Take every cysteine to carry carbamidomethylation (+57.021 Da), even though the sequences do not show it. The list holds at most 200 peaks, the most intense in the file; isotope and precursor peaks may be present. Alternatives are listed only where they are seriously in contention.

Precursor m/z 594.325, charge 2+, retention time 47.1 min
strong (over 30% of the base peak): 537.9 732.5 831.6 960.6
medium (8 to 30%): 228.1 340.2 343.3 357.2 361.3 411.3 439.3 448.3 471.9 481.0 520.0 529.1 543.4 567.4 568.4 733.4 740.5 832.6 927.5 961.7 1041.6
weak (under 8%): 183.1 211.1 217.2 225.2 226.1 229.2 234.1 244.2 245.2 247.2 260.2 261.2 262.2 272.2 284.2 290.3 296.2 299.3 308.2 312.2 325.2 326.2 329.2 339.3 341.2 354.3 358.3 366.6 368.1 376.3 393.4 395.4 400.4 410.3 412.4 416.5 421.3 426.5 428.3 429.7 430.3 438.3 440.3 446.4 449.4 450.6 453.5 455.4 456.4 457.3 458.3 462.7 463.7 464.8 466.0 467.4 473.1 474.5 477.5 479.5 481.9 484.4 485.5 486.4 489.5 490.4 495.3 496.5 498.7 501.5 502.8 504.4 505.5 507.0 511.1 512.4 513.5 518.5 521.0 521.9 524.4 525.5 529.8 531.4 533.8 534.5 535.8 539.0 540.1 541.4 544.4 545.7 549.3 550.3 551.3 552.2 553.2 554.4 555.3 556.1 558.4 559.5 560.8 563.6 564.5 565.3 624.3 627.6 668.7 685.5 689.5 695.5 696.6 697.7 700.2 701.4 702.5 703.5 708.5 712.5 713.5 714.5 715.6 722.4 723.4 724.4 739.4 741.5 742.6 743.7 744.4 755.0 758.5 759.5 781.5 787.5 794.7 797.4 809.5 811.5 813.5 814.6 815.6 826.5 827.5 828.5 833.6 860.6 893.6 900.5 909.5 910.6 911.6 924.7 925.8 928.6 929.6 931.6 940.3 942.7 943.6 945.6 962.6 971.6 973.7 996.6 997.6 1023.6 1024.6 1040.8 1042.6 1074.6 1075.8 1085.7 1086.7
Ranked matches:
  LNEVFHSTLK (99%)
Theoretical neutral mass: 1186.6346 Da | Explained intensity: 58% | Cleavages seen: 8 of 9 | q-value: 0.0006 | Precursor neutral mass: 1186.635 Da | Stretches of unproven order: F5-H6
Peak identities: 732.5 = y6, 537.9 = y9²⁺, 831.6 = y7, 960.6 = y8, 733.4 = y6 iso1, 471.9 = y8-H2O²⁺, 448.3 = y4, 357.2 = b3, 832.6 = y7 iso1, 961.7 = y8 iso1, 481.0 = y8²⁺, 567.4 = y5-H2O, 228.1 = b2, 740.5 = b6, 439.3 = b4-NH3, 340.2 = b3-NH3, 343.3 = y3-H2O, 361.3 = y3, 1041.6 = b9, 1023.6 = b9-H2O, 456.4 = b4, 714.5 = y6-H2O, 211.1 = b2-NH3, 1042.6 = b9 iso1, 942.7 = y8-H2O, 449.4 = y4 iso1, 428.3 = a4, 741.5 = b6 iso1, 1074.6 = y9, 358.3 = b3 iso1, 723.4 = b6-NH3, 260.2 = y2, 715.6 = y6-H2O iso1, 438.3 = b4-H2O, 430.3 = y4-H2O, 457.3 = b4 iso1, 440.3 = b4-NH3 iso1, 724.4 = b6-NH3 iso1

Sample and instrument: Species in the dataset: Mesomycoplasma hyopneumoniae 232 and Mycoplasma feriruminatoris. Experimental condition: strain: 232; material: cells; medium: Hayflick medium without glucose with 0.5% sodium pyruvate; time: 48 h growth. The digest was prepared with trypsin. Fragmentation by CID; spectra measured on LTQ Orbitrap Velos. MS2 resolution: low (0.5 m/z tolerance).